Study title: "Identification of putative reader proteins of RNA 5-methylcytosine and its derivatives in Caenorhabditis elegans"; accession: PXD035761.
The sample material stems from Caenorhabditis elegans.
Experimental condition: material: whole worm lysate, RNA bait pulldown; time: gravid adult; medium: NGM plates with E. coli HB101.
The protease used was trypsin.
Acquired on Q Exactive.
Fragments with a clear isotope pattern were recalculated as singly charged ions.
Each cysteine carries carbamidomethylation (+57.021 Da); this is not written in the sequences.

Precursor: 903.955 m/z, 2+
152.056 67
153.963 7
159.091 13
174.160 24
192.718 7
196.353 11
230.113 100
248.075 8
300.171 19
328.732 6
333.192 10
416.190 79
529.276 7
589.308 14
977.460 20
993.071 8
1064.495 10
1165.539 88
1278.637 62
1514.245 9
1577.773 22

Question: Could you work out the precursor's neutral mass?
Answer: Neutral mass: 1805.895 Da; formula: (m/z − 1.00728) × 2.

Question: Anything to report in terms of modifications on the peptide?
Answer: None.

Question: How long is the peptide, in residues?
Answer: 16 residues in total.

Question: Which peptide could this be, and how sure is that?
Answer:
#1 TQWLLTSGTTEANAWK: 99%

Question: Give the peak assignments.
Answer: 230.113: b2; 1165.539: y11; 416.190: b3; 1278.637: y12; 1577.773: y14; 977.460: y9; 300.171: WL internal; 589.308: y5; 159.091: W immonium; 333.192: y2; 1064.495: y10; 529.276: b4

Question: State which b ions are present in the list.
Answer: b2, b3 and b4.

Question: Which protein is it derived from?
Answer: Streptavidin (P22629, Streptomyces avidinii), residues 130 to 145.